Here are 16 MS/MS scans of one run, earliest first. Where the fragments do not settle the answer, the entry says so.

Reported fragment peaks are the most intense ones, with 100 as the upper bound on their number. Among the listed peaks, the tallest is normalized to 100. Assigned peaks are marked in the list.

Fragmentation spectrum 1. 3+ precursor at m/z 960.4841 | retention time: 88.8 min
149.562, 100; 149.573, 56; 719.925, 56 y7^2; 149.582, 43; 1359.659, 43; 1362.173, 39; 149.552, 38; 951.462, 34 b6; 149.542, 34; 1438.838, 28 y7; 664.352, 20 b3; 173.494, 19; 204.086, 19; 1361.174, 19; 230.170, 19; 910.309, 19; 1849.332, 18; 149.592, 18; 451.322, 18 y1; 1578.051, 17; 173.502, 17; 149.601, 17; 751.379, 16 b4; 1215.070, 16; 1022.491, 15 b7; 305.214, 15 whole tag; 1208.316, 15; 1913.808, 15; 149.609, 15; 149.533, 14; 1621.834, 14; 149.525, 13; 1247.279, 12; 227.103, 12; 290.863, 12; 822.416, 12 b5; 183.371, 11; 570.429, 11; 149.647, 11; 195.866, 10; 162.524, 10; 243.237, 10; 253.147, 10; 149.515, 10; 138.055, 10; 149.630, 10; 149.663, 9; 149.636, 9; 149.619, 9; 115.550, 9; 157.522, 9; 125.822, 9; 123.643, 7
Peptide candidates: {"[TMTpro]-TEESAEAC[Carbamidomethyl]EEPEDDVK[TMTpro]K[TMTpro] as its M+1 isotope": "probable"}

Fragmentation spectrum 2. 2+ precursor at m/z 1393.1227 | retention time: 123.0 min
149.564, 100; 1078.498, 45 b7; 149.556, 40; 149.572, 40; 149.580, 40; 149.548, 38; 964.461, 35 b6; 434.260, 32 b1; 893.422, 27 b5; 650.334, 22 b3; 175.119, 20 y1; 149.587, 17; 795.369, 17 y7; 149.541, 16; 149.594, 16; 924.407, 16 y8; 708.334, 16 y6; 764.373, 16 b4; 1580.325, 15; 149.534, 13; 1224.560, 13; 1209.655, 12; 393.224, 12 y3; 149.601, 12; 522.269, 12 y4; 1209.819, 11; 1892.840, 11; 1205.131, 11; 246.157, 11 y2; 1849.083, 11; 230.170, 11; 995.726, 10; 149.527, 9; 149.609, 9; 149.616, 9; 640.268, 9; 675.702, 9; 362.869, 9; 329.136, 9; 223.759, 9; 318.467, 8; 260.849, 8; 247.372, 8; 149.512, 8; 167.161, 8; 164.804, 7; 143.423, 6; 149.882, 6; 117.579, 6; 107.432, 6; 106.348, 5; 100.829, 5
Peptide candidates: {"[TMTpro]-ESENEANPEEQGLEESGEEFAR as its M+1 isotope": "favoured", "[TMTpro]-ESENEANPEEQ[Deamidated]GLEESGEEFAR": "outside chance"}

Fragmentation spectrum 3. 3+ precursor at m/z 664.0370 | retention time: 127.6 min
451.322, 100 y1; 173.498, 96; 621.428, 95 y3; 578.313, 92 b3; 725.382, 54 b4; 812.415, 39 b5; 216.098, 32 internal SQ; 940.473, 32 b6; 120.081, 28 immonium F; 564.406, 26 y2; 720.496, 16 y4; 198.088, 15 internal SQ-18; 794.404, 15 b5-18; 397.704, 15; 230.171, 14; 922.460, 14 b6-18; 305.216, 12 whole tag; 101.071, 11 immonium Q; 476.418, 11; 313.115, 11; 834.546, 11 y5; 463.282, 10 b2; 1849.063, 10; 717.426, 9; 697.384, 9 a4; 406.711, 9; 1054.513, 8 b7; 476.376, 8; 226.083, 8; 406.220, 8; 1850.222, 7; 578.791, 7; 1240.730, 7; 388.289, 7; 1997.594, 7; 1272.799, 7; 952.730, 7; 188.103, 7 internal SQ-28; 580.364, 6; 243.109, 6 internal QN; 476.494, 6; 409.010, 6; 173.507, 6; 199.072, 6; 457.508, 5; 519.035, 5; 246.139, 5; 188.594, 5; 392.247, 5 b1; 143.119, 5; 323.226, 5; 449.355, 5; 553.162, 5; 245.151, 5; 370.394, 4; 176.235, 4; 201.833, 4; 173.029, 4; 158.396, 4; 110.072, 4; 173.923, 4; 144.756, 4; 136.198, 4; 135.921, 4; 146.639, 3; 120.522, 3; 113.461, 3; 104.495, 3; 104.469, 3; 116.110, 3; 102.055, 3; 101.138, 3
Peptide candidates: {"[TMTpro]-SADFSQNTNVGIK[TMTpro] as its M+1 isotope": "secure"}

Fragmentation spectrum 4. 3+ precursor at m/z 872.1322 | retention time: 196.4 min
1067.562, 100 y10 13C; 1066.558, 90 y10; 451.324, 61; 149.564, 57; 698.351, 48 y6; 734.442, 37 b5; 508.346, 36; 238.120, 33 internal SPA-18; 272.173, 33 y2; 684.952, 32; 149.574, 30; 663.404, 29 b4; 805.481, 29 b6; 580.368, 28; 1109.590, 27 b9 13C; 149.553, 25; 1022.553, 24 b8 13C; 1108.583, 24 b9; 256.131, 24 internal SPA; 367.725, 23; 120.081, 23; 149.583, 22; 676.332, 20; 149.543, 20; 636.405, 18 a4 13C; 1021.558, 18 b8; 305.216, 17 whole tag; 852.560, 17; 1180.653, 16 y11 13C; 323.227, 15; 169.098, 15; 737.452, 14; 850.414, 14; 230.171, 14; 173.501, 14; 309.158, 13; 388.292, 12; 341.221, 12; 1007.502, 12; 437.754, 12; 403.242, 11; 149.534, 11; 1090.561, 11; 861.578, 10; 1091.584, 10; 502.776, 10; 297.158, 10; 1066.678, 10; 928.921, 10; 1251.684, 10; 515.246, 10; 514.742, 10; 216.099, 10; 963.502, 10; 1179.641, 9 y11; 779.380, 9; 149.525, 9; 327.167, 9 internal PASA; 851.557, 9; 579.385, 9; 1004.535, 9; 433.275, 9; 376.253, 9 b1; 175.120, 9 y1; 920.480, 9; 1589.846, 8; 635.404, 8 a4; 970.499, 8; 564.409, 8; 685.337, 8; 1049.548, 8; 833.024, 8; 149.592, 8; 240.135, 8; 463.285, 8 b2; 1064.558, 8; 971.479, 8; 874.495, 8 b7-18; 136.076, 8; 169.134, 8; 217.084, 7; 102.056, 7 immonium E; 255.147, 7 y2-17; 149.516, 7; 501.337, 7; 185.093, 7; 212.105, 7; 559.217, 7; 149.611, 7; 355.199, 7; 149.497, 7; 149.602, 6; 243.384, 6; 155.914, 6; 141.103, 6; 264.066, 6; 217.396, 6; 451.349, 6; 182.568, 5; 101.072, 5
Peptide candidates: {"[TMTpro]-ASSLAASESPASALPTGIPEAEPR as its M+1 isotope": "secure"}

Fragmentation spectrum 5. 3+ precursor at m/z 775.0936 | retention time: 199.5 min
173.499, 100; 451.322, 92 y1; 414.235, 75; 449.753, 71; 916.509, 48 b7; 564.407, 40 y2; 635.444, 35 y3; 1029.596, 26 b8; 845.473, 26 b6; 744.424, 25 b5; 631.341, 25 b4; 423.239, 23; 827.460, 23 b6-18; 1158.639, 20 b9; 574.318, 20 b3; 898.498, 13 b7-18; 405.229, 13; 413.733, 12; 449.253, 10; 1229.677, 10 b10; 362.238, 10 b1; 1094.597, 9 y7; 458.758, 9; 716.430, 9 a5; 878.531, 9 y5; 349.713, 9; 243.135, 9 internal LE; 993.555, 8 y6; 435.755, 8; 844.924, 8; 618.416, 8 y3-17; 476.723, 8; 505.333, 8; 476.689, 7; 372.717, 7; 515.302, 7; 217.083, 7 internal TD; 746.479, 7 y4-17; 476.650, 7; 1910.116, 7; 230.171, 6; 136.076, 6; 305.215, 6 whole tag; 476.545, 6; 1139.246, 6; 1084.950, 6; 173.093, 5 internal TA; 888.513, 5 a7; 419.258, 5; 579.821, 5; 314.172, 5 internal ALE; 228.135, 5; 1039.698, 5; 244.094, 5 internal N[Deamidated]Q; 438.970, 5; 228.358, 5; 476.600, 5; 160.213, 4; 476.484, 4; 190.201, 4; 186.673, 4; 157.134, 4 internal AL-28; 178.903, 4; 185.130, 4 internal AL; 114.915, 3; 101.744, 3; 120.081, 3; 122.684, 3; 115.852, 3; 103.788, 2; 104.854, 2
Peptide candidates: {"[TMTpro]-GPDGLTALEATDN[Deamidated]QAIK[TMTpro]": "uncertain", "[TMTpro]-GPDGLTALEATDNQ[Deamidated]AIK[TMTpro]": "uncertain"}

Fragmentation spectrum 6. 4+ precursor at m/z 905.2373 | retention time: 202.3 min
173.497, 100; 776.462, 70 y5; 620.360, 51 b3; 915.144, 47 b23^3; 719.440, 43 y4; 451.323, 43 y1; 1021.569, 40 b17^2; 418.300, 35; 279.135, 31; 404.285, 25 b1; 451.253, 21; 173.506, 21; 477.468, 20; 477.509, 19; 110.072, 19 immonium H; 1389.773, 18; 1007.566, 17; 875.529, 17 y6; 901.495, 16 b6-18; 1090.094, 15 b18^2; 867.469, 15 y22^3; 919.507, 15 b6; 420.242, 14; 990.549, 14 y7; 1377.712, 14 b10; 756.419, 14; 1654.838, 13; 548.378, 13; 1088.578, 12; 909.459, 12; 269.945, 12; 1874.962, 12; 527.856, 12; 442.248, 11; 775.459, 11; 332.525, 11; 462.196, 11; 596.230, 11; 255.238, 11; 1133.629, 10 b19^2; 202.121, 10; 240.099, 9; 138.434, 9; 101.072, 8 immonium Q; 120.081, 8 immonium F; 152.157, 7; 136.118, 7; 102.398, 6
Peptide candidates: {"[TMTpro]-VSEPTTVPFDVRPGGVVHSFSQDVGPGNK[TMTpro]": "probable"}

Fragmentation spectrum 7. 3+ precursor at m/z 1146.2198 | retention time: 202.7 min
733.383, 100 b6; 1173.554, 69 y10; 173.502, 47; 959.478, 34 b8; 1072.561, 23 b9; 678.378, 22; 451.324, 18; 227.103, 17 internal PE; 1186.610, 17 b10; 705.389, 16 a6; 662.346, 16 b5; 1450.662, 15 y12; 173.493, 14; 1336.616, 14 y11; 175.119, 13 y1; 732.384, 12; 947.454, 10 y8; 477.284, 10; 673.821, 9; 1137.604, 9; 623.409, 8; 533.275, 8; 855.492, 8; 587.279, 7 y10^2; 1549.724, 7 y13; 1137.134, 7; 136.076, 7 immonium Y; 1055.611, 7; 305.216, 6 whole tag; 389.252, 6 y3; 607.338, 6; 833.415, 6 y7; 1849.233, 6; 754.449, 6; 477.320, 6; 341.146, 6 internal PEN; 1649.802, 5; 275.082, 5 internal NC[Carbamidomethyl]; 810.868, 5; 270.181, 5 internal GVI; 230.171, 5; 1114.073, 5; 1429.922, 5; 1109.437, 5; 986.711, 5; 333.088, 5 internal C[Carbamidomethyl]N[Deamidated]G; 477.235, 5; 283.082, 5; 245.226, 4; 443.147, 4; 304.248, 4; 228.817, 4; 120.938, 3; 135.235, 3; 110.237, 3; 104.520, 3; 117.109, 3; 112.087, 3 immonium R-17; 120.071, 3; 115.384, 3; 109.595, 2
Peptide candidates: {"[TMTpro]-GGEGGAPEINC[Carbamidomethyl]N[Deamidated]GVIGVVNYPENSNNETLR as its M+1 isotope": "probable"}

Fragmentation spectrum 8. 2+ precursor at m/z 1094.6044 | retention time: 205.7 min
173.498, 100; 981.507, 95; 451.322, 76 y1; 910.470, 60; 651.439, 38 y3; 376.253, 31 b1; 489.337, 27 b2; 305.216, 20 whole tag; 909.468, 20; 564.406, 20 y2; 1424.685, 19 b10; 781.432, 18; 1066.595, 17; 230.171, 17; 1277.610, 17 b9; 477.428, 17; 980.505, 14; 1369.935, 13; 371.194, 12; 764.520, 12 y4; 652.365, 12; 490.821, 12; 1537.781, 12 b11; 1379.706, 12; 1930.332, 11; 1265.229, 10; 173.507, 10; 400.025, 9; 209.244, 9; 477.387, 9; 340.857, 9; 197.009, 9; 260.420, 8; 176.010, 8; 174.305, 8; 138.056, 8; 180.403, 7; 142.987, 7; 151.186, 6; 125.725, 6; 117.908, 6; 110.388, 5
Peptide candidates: {"[TMTpro]-AIAN[Deamidated]EC[Carbamidomethyl]QANFISIK[TMTpro]": "outside chance", "[TMTpro]-AIANEC[Carbamidomethyl]QAN[Deamidated]FISIK[TMTpro]": "outside chance", "[TMTpro]-AIANEC[Carbamidomethyl]Q[Deamidated]ANFISIK[TMTpro]": "outside chance"}

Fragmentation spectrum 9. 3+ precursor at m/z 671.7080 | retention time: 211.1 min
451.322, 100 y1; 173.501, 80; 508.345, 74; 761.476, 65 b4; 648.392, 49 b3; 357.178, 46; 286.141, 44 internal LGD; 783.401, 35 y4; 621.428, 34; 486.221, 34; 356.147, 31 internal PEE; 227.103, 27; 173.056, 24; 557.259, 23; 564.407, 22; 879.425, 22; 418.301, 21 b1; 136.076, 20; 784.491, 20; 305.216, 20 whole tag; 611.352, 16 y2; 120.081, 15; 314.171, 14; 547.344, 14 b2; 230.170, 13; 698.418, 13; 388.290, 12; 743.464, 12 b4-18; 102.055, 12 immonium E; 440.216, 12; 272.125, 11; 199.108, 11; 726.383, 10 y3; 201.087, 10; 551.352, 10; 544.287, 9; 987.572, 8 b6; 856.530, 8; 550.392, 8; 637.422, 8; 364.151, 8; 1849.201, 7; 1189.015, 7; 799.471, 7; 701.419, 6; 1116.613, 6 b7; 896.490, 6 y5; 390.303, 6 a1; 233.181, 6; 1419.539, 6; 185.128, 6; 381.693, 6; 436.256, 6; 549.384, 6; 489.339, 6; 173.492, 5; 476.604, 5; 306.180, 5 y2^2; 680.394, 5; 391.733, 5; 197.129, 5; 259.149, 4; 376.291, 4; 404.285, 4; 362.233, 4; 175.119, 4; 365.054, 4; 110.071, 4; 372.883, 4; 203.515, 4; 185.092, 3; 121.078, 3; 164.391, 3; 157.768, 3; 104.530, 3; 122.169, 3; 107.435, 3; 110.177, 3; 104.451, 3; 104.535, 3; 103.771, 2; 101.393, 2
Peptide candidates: {"[TMTpro]-LETLPEELGDC[Carbamidomethyl]K[TMTpro] as its M+1 isotope": "probable"}

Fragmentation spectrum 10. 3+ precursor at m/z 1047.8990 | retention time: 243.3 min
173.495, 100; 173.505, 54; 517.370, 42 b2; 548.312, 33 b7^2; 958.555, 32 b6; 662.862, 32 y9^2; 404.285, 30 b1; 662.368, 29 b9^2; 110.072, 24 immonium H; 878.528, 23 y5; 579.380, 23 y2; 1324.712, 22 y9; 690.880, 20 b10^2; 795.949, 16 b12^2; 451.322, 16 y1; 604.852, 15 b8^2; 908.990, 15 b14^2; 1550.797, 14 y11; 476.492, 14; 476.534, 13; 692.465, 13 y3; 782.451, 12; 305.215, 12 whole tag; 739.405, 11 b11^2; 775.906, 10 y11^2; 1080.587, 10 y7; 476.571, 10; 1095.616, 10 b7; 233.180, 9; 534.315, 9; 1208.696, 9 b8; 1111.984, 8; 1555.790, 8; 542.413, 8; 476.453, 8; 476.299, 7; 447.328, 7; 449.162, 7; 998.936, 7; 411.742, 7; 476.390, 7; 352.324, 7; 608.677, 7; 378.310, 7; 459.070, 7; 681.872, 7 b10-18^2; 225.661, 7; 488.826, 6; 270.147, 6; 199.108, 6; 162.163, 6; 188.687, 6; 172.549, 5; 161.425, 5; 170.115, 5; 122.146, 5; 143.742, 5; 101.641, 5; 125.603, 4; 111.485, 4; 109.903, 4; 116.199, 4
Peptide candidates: {"[TMTpro]-VIPSQEHLDGPLPEPFSN[Deamidated]GEIQK[TMTpro] as its M+1 isotope": "probable"}

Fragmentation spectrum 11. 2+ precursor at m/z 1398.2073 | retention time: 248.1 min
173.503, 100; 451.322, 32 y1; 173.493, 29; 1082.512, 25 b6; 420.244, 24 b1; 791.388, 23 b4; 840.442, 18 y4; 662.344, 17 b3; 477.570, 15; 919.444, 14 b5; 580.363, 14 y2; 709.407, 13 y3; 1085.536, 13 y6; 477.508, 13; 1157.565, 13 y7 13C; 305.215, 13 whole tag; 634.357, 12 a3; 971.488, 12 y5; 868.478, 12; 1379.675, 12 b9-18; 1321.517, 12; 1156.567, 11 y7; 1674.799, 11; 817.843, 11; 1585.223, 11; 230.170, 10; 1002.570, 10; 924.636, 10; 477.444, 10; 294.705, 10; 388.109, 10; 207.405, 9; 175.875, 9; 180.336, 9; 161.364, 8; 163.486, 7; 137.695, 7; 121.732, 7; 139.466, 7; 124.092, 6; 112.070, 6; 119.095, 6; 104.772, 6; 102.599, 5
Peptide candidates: {"[TMTpro]-DNQEQYTTIQIANMMEEK[TMTpro] as its M+1 isotope": "secure"}

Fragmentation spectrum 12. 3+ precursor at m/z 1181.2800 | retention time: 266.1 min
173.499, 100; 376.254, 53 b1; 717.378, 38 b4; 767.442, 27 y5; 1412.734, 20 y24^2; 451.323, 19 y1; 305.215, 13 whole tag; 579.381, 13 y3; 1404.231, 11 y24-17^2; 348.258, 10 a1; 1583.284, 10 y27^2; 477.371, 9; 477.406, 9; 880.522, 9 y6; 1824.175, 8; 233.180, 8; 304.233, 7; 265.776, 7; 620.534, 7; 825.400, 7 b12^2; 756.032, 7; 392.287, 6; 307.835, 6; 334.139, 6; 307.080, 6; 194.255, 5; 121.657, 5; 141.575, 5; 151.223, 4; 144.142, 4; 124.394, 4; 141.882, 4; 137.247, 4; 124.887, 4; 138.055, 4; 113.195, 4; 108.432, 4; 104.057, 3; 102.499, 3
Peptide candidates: {"[TMTpro]-APEDPLSMSC[Carbamidomethyl]TRPPSAPNYLTAIGMGAK[TMTpro] as its M+1 isotope": "probable"}

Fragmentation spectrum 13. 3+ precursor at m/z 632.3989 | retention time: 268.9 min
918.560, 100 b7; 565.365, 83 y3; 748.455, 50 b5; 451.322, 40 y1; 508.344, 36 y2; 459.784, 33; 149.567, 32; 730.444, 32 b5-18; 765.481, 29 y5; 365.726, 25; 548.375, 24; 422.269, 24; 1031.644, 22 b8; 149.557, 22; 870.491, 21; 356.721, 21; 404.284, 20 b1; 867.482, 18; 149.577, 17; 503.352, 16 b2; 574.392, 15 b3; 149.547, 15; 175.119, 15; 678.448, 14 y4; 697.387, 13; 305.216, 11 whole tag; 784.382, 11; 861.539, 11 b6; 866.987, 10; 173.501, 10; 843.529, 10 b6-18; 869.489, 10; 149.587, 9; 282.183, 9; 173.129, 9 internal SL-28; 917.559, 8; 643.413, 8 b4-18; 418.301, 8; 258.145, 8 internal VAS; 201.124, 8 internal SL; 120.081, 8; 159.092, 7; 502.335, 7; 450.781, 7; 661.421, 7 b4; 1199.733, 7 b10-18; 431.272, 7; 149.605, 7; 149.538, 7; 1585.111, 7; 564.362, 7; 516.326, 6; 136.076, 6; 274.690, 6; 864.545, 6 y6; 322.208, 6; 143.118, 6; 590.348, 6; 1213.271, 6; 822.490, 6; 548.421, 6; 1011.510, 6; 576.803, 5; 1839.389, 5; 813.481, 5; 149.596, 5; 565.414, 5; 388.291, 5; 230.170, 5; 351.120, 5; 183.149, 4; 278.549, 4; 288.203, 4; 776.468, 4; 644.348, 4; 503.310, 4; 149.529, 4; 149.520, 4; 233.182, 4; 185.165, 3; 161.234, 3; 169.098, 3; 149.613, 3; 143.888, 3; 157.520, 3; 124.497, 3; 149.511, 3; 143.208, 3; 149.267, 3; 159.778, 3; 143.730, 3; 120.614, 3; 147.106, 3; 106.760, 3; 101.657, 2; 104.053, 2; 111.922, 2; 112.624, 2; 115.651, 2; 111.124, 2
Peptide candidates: {"[TMTpro]-VVASSLGLVSLGGK[TMTpro]": "secure"}

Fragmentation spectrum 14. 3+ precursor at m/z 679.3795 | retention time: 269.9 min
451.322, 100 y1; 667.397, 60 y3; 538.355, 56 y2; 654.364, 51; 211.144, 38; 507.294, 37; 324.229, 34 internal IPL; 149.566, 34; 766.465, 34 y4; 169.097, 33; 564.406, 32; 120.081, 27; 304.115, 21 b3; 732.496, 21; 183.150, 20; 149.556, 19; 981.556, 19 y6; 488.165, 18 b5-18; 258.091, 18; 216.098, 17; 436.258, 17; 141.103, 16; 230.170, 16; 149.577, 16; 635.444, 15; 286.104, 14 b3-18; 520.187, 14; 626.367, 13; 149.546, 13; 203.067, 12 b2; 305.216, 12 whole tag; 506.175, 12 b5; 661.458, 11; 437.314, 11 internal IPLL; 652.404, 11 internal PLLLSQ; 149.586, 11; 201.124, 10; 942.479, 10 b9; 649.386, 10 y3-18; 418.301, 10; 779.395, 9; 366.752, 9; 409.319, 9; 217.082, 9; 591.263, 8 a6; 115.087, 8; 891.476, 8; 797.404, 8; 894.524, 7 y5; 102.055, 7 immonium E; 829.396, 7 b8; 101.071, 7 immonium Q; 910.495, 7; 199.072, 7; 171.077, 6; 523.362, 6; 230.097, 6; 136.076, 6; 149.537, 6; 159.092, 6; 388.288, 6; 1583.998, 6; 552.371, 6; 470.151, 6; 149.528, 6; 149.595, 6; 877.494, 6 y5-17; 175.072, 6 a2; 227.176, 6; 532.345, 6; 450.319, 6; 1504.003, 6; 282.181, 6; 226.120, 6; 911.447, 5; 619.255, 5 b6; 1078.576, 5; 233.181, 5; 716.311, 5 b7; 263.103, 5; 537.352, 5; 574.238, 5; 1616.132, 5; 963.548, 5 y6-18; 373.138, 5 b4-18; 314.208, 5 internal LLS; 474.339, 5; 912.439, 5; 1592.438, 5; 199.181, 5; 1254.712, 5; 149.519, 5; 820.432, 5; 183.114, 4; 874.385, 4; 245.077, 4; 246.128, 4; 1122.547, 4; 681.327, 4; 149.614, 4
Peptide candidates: {"SDTSDIPLLLSQVESK[TMTpro]": "probable"}

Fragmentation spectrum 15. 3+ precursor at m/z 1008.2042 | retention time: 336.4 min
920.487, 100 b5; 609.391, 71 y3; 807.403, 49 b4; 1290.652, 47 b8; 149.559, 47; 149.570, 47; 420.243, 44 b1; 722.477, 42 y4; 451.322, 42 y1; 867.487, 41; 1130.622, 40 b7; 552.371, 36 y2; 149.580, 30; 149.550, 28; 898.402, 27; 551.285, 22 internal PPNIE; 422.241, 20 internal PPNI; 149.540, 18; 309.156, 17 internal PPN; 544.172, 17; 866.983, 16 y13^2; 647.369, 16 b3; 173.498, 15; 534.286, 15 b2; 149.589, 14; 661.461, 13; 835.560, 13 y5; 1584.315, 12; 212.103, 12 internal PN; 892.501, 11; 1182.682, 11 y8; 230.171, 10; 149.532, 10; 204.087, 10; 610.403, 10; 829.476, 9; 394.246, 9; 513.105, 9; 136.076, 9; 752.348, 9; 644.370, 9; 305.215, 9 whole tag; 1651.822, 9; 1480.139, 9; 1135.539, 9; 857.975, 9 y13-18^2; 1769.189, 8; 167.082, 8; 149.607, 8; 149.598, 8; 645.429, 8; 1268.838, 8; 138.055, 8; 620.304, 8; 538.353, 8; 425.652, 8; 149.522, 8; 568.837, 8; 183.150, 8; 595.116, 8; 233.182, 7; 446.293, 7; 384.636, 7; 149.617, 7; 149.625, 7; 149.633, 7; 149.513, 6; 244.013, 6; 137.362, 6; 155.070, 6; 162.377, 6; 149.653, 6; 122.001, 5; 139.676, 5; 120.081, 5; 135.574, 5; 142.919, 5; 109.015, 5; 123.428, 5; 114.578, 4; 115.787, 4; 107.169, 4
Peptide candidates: {"[TMTpro]-N[Deamidated]NLC[Carbamidomethyl]LPIC[Carbamidomethyl]PPNIESMEILGTK[TMTpro]": "probable"}

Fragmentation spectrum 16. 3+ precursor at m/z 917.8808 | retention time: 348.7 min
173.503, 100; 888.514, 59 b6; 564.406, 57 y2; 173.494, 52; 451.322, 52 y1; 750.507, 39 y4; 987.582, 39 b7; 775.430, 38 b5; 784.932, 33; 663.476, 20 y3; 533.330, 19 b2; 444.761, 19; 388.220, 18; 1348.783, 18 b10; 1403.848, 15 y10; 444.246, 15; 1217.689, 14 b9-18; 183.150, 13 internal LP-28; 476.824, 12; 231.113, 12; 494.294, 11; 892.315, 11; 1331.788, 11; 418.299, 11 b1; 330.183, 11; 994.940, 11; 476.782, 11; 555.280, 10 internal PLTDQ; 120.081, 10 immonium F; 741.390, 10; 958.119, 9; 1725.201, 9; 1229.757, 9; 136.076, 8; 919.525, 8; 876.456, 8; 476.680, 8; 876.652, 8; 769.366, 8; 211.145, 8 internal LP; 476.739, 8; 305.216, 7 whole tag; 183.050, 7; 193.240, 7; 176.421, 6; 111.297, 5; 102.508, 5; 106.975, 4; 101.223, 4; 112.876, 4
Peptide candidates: {"[TMTpro]-LN[Deamidated]GQGLVFTLPLTDQVSVIK[TMTpro]": "secure"}

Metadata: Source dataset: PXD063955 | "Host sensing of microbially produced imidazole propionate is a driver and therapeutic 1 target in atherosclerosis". The origin of the sample is Mus musculus. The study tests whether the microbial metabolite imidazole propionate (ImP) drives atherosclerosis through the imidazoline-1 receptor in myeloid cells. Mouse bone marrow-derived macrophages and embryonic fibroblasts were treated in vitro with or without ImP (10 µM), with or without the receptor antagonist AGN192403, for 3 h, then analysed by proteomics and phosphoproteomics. Cleaved with trypsin. The fragmentation method was HCD, and the measurements were made on Orbitrap Fusion.